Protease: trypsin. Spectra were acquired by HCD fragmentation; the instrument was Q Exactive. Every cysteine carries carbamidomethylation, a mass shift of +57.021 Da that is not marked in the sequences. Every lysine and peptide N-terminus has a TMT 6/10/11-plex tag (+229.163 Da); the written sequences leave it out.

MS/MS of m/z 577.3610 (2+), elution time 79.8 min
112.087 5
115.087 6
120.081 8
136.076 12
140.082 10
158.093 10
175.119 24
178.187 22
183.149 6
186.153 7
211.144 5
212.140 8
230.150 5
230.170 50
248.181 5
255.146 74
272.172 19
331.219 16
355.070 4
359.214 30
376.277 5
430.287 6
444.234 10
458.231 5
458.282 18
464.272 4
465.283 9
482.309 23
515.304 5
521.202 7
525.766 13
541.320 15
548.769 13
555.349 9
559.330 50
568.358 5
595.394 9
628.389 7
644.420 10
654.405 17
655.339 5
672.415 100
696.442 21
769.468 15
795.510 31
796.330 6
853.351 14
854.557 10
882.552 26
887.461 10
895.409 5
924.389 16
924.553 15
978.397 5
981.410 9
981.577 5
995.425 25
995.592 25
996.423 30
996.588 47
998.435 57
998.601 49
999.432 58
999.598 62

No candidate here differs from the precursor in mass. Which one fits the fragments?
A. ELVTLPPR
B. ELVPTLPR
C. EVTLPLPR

Answer: C

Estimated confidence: 0.99
Annotated peaks: 175.12: y1; 272.17: y2; 482.31: y4; 595.39: y5; 696.44: y6; 795.51: y7; 359.21: b1; 458.28: b2; 559.33: b3; 672.42: b4; 769.47: b5; 882.55: b6; 158.09: y1-17; 255.15: y2-17; 465.28: y4-17; 541.32: b3-18; 654.41: b4-18; 331.22: a1; 430.29: a2; 644.42: a4; 854.56: a6; 568.36: precursor-18^2+; 183.15: int LP-28; 211.14: int LP; 112.09: immonium R-17; 230.17: cleaved tag